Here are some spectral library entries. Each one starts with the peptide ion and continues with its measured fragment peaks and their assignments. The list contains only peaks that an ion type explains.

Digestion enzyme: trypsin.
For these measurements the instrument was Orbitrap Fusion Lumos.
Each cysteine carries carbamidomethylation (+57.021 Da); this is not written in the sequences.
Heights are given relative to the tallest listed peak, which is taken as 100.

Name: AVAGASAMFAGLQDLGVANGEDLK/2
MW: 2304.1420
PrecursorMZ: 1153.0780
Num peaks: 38
129.102 7 y1-H2O
143.118 19 a2
147.112 12 y1
171.113 17 b2
200.103 13 internal AGA
228.135 8 internal VAG
242.149 8 b3
260.195 24 y2
271.176 9 a4
287.134 11 internal AGAS
299.172 20 b4
302.099 9 internal GED
342.214 10 a5
350.151 10 internal AMF
370.208 15 b5
375.222 17 y3
414.195 12 internal GLQD
416.141 11 internal NGED
439.228 46 b6-H2O
457.241 15 b6
510.269 17 b7-H2O
528.278 14 b7
561.288 32 y5
641.305 8 b8-H2O
658.301 7 y6-NH3
659.317 15 b8
675.333 54 y6
729.347 10 y7-NH3
746.367 100 y7
845.436 18 y8
902.458 82 y9
1015.537 54 y10
1130.561 41 y11
1241.604 16 y12-NH3
1258.632 17 y12
1428.731 53 y14
1499.760 17 y15
1646.837 20 y16
Reliability: 99%

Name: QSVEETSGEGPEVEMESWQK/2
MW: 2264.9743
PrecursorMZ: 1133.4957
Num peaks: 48
101.071 14 a1
102.055 13 imm(E)
129.102 9 y1-H2O
147.112 8 y1
159.092 22 imm(W)
188.103 9 a2
198.087 32 b2-H2O
199.071 8 b2-NH3
216.098 36 b2
227.102 14 internal PE
229.118 25 internal VE
231.097 8 internal ET
241.081 13 internal EE-H2O
257.161 21 y2-H2O
258.143 33 y2-NH3
259.092 32 internal EE
275.171 27 y2
284.123 13 internal EGP
297.155 38 b3-H2O
298.139 28 b3-NH3
326.171 12 internal PEV
340.148 8 internal VEE-H2O
342.129 22 internal EET-H2O
358.160 14 internal VEE
360.139 15 internal EET
383.191 10 internal GPEV
426.198 26 b4-H2O
427.182 33 b4-NH3
444.211 12 b4
455.215 11 internal PEVE
461.251 30 y3
548.282 72 y4
555.239 19 b5-H2O
556.225 24 b5-NH3
657.274 22 b6-NH3
677.324 43 y5
808.361 56 y6
919.394 20 y7-H2O
929.380 16 b9-H2O
937.406 59 y7
986.394 9 b10-H2O
1036.472 28 y8
1262.564 49 y10
1301.578 10 y11-H2O
1319.591 100 y11
1448.624 11 y12
1505.658 33 y13
1592.693 27 y14
Reliability: 99%